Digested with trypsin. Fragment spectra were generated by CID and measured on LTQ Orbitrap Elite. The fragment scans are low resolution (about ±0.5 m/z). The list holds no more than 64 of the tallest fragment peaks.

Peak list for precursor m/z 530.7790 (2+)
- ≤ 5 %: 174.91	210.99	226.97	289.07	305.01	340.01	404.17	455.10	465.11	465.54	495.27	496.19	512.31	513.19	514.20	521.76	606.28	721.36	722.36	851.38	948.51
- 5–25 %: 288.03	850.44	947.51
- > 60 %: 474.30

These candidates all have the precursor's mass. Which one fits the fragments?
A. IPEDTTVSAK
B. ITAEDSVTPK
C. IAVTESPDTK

A.

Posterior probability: 0.99
Fragment matches:
210.99 → b2+
288.03 → y3-NH3+
404.17 → y4+
465.11 → y9-H2O++
474.30 → y9++
521.76 → p-H2O++
721.36 → y7+
722.36 → y7+ iso1
850.44 → y8+
851.38 → y8+ iso1
947.51 → y9+
948.51 → y9+ iso1